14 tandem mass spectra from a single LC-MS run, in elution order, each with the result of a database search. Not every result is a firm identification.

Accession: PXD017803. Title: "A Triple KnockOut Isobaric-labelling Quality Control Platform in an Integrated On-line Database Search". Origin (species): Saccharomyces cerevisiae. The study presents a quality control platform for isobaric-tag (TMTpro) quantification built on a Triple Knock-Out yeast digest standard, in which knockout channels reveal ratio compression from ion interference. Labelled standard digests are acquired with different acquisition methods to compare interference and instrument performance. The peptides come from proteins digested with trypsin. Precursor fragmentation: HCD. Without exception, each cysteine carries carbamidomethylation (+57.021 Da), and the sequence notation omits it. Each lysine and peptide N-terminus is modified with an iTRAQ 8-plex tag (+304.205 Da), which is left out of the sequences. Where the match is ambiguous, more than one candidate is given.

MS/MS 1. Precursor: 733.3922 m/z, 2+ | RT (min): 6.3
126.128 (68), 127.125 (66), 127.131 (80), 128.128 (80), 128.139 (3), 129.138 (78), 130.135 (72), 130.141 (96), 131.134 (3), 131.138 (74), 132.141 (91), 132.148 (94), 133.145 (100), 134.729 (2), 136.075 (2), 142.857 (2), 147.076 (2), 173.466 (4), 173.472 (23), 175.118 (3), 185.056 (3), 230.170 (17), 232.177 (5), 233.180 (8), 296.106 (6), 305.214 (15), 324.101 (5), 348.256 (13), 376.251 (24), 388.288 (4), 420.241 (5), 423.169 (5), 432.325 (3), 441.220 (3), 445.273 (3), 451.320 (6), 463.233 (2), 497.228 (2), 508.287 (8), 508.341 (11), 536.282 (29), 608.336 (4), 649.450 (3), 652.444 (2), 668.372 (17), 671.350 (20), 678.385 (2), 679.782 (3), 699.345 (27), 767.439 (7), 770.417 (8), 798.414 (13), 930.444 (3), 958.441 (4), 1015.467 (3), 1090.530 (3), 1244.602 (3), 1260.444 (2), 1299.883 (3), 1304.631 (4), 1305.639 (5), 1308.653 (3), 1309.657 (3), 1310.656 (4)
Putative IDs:
* ACYVCGK (prob. 90%)
Peaks accounted for: 536.28 [b2] | 699.35 [b3] | 376.25 [b1] | 671.35 [a3] | 668.37 [y3] | 305.21 [whole tag] | 798.41 [b4] | 348.26 [a1] | 508.34 [y2] | 508.29 [a2] | 770.42 [a4] | 767.44 [y4] | 451.32 [y1] | 958.44 [b5] | 1090.53 [y6] | 1015.47 [b6] | 930.44 [a5] | 136.08 [Y immonium]

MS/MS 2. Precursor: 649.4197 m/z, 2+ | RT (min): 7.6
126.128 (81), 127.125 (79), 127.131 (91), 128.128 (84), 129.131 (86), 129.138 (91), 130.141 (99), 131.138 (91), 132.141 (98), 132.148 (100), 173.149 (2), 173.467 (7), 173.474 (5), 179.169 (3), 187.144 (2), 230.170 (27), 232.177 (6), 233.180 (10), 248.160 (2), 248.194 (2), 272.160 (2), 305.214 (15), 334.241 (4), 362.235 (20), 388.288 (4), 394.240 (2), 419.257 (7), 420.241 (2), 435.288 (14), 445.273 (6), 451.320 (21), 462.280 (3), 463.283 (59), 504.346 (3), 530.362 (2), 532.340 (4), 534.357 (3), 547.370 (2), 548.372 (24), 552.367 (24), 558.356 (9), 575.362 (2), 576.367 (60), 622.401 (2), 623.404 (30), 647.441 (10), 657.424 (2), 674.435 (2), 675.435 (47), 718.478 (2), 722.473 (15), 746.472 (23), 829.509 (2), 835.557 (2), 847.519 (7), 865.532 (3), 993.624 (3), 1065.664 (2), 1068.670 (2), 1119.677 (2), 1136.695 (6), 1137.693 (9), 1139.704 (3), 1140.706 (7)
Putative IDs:
* GTIVATK (prob. 99%)
Peaks accounted for: 576.37 [b3] | 463.28 [b2] | 675.44 [b4] | 623.40 [y3] | 552.37 [y2] | 548.37 [a3] | 746.47 [b5] | 451.32 [y1] | 362.24 [b1] | 722.47 [y4] | 305.21 [whole tag] | 435.29 [a2] | 647.44 [a4] | 558.36 [b3-H2O] | 847.52 [b6] | 445.27 [b2-H2O] | 334.24 [a1] | 534.36 [y2-H2O] | 835.56 [y5] | 657.42 [b4-H2O] | 829.51 [b6-H2O] | 272.16 [int. VAT] | 718.48 [a5]

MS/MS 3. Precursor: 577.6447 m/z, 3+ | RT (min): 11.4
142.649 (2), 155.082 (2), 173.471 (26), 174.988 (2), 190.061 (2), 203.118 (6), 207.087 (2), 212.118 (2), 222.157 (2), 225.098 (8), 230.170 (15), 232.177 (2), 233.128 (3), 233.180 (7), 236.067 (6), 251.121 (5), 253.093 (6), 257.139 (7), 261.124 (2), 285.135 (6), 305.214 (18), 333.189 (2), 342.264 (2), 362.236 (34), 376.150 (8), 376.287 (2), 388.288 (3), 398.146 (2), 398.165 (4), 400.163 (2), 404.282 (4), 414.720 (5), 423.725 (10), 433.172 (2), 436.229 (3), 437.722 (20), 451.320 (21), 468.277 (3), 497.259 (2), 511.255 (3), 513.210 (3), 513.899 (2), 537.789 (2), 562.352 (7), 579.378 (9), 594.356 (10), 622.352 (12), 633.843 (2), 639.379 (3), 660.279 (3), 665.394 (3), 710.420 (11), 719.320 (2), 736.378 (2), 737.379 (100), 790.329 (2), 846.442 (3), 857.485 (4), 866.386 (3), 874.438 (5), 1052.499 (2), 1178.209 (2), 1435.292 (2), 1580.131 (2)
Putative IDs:
* GPYDHFMQK (prob. 99%)
Peaks accounted for: 737.38 [b4] | 362.24 [b1] | 451.32 [y1] | 437.72 [b5 2+] | 305.21 [whole tag] | 622.35 [b3] | 710.42 [y3] | 594.36 [a3] | 579.38 [y2] | 376.15 [int. PYD] | 225.10 [int. DH-CO] | 562.35 [y2-NH3] | 257.14 [int. HF-CO] | 285.14 [int. HF] | 253.09 [int. DH] | 874.44 [b5] | 857.49 [y4] | 233.13 [int. PY-CO] | 513.21 [int. PYDH] | 511.26 [b6 2+] | 846.44 [a5] | 660.28 [int. PYDHF] | 400.16 [int. DHF] | 261.12 [int. PY]

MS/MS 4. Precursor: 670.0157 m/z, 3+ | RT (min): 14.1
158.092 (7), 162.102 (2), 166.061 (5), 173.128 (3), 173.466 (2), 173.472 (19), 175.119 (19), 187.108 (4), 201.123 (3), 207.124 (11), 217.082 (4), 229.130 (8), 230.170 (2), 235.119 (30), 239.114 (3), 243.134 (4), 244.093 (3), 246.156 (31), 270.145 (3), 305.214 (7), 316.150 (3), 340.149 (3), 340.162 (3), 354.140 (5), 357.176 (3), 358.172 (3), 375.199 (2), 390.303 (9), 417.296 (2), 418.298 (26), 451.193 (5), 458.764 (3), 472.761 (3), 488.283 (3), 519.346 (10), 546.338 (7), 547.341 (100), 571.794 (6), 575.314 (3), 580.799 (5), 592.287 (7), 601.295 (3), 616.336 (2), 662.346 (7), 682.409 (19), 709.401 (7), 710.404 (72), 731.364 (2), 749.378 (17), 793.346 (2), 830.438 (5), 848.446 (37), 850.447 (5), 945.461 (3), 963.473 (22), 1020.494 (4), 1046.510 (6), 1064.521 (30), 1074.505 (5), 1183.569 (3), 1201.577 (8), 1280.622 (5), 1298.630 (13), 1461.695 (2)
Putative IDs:
* LEYPHTDVSSSLEAR (prob. 99%)
Peaks accounted for: 547.34 [b2] | 710.40 [b3] | 848.45 [y8] | 246.16 [y2] | 1064.52 [y10] | 235.12 [int. PH] | 418.30 [b1] | 963.47 [y9] | 175.12 [y1] | 682.41 [a3] | 749.38 [y7] | 1298.63 [y12] | 207.12 [int. PH-CO] | 519.35 [a2] | 390.30 [a1] | 1201.58 [y11] | 229.13 [y2-NH3] | 158.09 [y1-NH3] | 662.35 [y6] | 592.29 [y11-H2O 2+] | 305.21 [whole tag] | 1046.51 [y10-H2O] | 571.79 [b7-H2O 2+] | 451.19 [int. PHTD] | 830.44 [y8-H2O] | 1280.62 [y12-H2O] | 354.14 [int. HTD] | 580.80 [b7 2+] | 187.11 [int. VS] | 217.08 [int. TD] | 243.13 [int. LE] | 945.46 [y9-H2O] | 488.28 [y4] | 472.76 [b5 2+] | 575.31 [y5] | 1183.57 [y11-H2O] | 358.17 [y3-NH3] | 239.11 [int. HT] | 201.12 [int. SL] | 601.30 [y11 2+] | 173.13 [int. SL-CO] | 316.15 [int. TDV] | 375.20 [y3] | 1461.70 [y13]

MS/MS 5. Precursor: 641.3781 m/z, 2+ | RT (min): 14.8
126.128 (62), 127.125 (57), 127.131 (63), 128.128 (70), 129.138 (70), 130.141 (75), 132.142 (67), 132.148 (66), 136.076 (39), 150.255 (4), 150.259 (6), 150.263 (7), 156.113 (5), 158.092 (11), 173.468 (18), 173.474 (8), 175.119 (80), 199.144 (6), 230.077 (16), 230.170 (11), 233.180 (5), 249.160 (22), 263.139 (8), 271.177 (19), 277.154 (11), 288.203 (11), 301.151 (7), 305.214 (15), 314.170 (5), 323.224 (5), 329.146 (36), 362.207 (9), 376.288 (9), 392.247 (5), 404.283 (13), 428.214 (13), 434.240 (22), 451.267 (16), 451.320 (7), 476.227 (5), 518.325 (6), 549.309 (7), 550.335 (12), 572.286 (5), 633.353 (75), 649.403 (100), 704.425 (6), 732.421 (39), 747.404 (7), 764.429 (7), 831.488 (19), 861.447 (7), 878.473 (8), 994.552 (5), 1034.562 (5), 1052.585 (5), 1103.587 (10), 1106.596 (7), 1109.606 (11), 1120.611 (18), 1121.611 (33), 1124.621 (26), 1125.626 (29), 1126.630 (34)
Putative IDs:
* VNDVVYIR (prob. 99%)
Peaks accounted for: 649.40 [y5] | 175.12 [y1] | 633.35 [b3] | 136.08 [Y immonium] | 732.42 [b4] | 329.15 [int. NDV] | 434.24 [y3-NH3] | 271.18 [y2-NH3] | 831.49 [b5] | 451.27 [y3] | 305.21 [whole tag] | 404.28 [b1] | 428.21 [int. NDVV] | 550.34 [y4] | 288.20 [y2] | 158.09 [y1-NH3] | 362.21 [int. VVY] | 376.29 [a1] | 878.47 [y7] | 764.43 [y6] | 747.40 [y6-NH3] | 861.45 [y7-NH3] | 518.33 [b2] | 704.43 [a4] | 994.55 [b6] | 314.17 [int. DVV]

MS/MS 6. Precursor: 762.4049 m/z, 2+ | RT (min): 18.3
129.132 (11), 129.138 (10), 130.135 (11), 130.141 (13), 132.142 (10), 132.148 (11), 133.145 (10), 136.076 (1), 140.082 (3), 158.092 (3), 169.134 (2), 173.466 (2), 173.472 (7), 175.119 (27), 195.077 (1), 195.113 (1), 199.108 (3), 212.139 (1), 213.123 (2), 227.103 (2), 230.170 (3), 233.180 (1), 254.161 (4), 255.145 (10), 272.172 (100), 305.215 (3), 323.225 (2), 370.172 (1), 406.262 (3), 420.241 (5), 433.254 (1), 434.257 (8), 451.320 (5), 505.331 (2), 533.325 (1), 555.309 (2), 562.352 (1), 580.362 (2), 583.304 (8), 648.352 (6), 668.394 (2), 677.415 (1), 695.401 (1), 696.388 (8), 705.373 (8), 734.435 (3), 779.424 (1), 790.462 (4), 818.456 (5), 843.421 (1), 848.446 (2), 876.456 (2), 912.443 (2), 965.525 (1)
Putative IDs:
* EVDGIFTADPR (prob. 99%)
Peaks accounted for: 272.17 [y2] | 175.12 [y1] | 255.15 [y2-NH3] | 705.37 [b4] | 434.26 [b1] | 648.35 [b3] | 818.46 [b5] | 254.16 [y2-H2O] | 790.46 [a5] | 305.22 [whole tag] | 158.09 [y1-NH3] | 406.26 [a1] | 876.46 [y8] | 505.33 [a2] | 533.33 [b2] | 965.53 [b6] | 370.17 [y3-NH3]

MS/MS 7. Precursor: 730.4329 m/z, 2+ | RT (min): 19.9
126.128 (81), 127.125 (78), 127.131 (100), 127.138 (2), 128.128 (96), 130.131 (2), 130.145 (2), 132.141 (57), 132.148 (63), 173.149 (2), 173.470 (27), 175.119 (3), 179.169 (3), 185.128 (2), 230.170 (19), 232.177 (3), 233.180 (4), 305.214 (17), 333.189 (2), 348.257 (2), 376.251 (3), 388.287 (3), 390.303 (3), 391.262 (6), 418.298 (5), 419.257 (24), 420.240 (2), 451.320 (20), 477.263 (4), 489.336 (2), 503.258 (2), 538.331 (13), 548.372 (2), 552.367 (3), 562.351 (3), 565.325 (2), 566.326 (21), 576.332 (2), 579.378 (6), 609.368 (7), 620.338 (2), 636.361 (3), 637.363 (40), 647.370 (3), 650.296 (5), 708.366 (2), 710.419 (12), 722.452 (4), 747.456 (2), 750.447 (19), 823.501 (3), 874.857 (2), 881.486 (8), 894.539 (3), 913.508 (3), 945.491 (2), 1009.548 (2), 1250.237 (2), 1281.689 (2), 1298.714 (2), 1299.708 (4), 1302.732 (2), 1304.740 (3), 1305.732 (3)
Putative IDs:
* NFAIMQK (prob. 99%)
Peaks accounted for: 637.36 [b3] | 419.26 [b1] | 566.33 [b2] | 451.32 [y1] | 750.45 [b4] | 305.21 [whole tag] | 538.33 [a2] | 710.42 [y3] | 881.49 [b5] | 609.37 [a3] | 391.26 [a1] | 579.38 [y2] | 722.45 [a4] | 562.35 [y2-NH3] | 894.54 [y5] | 823.50 [y4] | 620.34 [b3-NH3] | 1009.55 [b6]

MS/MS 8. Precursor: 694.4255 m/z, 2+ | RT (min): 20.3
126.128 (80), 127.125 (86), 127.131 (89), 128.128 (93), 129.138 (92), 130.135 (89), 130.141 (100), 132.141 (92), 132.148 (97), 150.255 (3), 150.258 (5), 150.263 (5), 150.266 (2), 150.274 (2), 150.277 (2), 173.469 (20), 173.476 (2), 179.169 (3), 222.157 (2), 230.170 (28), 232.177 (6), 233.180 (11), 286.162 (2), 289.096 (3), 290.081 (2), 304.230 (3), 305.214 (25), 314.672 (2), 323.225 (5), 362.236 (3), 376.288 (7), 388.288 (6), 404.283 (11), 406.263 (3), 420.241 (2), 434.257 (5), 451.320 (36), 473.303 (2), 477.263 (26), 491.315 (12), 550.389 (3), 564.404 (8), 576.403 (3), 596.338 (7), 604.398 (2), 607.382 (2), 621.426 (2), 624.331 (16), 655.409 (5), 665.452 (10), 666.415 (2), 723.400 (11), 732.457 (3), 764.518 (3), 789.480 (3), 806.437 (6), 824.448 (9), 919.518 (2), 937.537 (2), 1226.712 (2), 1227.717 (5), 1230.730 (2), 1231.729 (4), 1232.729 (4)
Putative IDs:
* GDFVTLK (prob. 90%)
Peaks accounted for: 451.32 [y1] | 477.26 [b2] | 305.21 [whole tag] | 624.33 [b3] | 723.40 [b4] | 665.45 [y3] | 824.45 [b5] | 564.40 [y2] | 596.34 [a3] | 806.44 [b5-H2O] | 764.52 [y4] | 362.24 [b1] | 937.54 [b6] | 919.52 [b6-H2O]

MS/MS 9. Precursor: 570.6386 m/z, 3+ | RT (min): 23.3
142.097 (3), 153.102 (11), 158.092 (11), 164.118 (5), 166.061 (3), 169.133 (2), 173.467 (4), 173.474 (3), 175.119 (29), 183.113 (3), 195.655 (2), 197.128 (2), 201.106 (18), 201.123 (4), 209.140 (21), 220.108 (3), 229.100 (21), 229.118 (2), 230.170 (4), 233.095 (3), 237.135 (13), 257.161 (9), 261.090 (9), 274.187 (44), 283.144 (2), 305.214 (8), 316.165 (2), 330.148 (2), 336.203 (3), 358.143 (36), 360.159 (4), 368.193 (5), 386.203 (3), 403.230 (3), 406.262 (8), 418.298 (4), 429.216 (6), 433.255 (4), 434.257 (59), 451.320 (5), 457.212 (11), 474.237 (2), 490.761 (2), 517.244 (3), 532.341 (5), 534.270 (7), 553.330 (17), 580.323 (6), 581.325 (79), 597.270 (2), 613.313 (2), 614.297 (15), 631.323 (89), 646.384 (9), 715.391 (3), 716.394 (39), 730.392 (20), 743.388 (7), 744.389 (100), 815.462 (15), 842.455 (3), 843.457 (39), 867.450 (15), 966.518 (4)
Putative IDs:
* EFYVHVPMEVR (prob. 99%)
Peaks accounted for: 744.39 [b3] | 631.32 [y5] | 581.33 [b2] | 434.26 [b1] | 274.19 [y2] | 716.39 [a3] | 843.46 [b4] | 358.14 [int. PME] | 175.12 [y1] | 229.10 [int. PM] | 209.14 [int. VH-CO] | 730.39 [y6] | 201.11 [int. PM-CO] | 553.33 [a2] | 614.30 [y5-NH3] | 815.46 [a4] | 867.45 [y7] | 237.14 [int. VH] | 457.21 [int. VPME] | 158.09 [y1-NH3] | 257.16 [y2-NH3] | 261.09 [int. ME] | 305.21 [whole tag] | 406.26 [a1] | 534.27 [y4] | 201.12 [int. EV-CO] | 360.16 [int. MEV] | 433.26 [int. VHVP] | 966.52 [y8] | 517.24 [y4-NH3] | 403.23 [y3] | 336.20 [int. VHV] | 386.20 [y3-NH3] | 233.10 [int. ME-CO] | 229.12 [int. EV] | 613.31 [y5-H2O] | 197.13 [int. VP] | 490.76 [b5 2+] | 169.13 [int. VP-CO] | 316.17 [y5 2+]

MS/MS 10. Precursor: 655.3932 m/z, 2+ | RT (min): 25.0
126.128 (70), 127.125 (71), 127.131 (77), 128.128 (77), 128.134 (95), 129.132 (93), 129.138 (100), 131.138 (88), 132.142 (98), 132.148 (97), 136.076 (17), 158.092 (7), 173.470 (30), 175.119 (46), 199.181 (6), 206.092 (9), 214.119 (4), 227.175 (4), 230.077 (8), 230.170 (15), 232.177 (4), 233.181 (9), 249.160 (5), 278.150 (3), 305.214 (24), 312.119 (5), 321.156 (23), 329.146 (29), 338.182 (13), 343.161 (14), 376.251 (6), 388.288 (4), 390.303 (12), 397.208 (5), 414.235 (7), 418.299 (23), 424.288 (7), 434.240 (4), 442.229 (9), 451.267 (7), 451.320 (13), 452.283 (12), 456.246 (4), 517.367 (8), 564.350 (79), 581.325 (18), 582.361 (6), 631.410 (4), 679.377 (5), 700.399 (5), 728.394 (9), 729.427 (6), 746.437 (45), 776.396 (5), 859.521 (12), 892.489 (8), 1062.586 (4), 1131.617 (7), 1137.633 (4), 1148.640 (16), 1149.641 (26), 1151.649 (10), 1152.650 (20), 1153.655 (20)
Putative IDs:
* IVNDLIYR (prob. 99%)
Peaks accounted for: 564.35 [y4] | 175.12 [y1] | 746.44 [b4] | 329.15 [int. VND] | 305.21 [whole tag] | 418.30 [b1] | 321.16 [y2-NH3] | 136.08 [Y immonium] | 343.16 [int. NDL] | 338.18 [y2] | 859.52 [b5] | 390.30 [a1] | 442.23 [int. VNDL] | 892.49 [y7] | 517.37 [b2] | 158.09 [y1-NH3] | 451.27 [y3] | 679.38 [y5] | 776.40 [y6-NH3] | 434.24 [y3-NH3] | 631.41 [b3] | 456.25 [int. NDLI]

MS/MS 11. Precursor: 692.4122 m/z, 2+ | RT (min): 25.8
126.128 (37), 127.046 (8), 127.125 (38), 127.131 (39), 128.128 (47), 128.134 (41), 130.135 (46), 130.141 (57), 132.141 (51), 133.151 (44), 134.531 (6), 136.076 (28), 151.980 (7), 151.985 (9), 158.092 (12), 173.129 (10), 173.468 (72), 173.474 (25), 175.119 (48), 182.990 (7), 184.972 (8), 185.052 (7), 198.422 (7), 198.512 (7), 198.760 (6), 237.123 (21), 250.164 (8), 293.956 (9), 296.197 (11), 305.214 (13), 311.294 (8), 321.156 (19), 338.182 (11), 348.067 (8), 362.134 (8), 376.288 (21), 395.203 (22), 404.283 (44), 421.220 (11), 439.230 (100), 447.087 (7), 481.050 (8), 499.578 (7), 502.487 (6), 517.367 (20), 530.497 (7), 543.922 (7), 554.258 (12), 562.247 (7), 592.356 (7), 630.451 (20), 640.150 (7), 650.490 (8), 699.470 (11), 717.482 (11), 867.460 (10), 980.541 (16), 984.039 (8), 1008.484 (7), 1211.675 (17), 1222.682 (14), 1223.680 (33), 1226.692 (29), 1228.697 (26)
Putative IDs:
* VILSIDTYR (prob. 99%)
Peaks accounted for: 439.23 [y3] | 175.12 [y1] | 404.28 [b1] | 136.08 [Y immonium] | 376.29 [a1] | 517.37 [b2] | 630.45 [b3] | 321.16 [y2-NH3] | 980.54 [y8] | 305.21 [whole tag] | 158.09 [y1-NH3] | 554.26 [y4] | 717.48 [b4] | 338.18 [y2] | 421.22 [y3-H2O] | 699.47 [b4-H2O] | 867.46 [y7]

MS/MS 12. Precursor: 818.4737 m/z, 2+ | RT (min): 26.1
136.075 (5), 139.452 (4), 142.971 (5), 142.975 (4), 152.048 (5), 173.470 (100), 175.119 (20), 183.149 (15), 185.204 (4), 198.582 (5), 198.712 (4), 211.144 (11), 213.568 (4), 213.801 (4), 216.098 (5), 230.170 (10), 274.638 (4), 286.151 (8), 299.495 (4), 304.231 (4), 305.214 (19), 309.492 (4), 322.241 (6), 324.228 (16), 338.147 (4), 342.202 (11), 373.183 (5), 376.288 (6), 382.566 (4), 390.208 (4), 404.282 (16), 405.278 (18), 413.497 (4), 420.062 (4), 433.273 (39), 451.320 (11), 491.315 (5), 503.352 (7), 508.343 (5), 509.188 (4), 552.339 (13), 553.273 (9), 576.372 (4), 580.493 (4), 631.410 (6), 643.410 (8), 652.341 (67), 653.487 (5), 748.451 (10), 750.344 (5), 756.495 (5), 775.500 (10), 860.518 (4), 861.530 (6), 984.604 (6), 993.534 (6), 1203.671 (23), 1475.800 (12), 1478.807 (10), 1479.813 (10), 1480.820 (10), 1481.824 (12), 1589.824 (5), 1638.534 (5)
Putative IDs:
* QPILLDVYSQR (prob. 99%)
Peaks accounted for: 652.34 [y5] | 433.27 [b1] | 1203.67 [y10] | 175.12 [y1] | 305.21 [whole tag] | 405.28 [a1] | 324.23 [int. PIL] | 552.34 [int. PILLD] | 342.20 [int. LLD] | 553.27 [y4] | 643.41 [b3] | 286.15 [y2-NH3] | 984.60 [b6] | 993.53 [y8] | 373.18 [y3-NH3] | 756.50 [b4] | 136.08 [Y immonium] | 750.34 [y6-NH3] | 390.21 [y3]

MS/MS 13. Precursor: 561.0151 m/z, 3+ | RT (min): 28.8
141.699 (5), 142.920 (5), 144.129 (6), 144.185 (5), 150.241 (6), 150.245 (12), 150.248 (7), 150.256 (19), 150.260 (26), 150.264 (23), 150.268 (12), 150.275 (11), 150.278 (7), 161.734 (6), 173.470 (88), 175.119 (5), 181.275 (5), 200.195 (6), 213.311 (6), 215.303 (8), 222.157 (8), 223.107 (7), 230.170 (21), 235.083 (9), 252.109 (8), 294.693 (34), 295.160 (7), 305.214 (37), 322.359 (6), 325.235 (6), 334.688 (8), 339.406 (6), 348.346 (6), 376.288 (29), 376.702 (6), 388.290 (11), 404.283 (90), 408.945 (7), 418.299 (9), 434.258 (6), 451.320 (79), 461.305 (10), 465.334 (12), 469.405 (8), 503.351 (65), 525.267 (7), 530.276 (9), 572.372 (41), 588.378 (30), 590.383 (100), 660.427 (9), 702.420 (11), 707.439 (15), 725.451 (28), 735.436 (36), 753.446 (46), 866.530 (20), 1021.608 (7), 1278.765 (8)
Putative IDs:
* VVSYILNHK (prob. 99%)
Peaks accounted for: 590.38 [b3] | 404.28 [b1] | 451.32 [y1] | 503.35 [b2] | 753.45 [b4] | 572.37 [b3-H2O] | 305.21 [whole tag] | 735.44 [b4-H2O] | 294.69 [y2 2+] | 588.38 [y2] | 376.29 [a1] | 725.45 [a4] | 866.53 [b5] | 702.42 [y3] | 252.11 [int. NH]

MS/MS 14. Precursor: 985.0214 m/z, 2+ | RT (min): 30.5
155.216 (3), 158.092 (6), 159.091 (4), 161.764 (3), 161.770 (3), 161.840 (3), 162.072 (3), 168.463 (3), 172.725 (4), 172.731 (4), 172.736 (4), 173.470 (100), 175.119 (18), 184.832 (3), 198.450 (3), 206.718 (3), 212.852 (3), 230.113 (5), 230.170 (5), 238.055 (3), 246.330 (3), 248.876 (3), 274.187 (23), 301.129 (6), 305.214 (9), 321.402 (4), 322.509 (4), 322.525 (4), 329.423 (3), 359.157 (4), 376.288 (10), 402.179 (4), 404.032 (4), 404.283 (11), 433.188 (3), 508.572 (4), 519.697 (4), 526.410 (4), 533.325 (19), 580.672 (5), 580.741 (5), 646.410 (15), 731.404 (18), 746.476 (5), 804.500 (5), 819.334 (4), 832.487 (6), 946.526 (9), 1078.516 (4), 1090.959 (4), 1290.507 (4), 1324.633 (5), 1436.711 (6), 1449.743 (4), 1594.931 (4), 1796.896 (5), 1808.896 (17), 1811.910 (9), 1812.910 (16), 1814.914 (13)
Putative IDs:
* VELWNYETQVEVR (prob. 50%)
* VEIWNYETQVEVR (prob. 50%)
Peaks accounted for (first sequence): 274.19 [y2] | 533.33 [b2] | 731.40 [y6] | 175.12 [y1] | 646.41 [b3] | 404.28 [b1] | 376.29 [a1] | 305.21 [whole tag] | 946.53 [b5] | 1436.71 [y11] | 158.09 [y1-NH3] | 832.49 [b4] | 804.50 [a4] | 359.16 [int. ETQ] | 1449.74 [b9-H2O] | 159.09 [W immonium]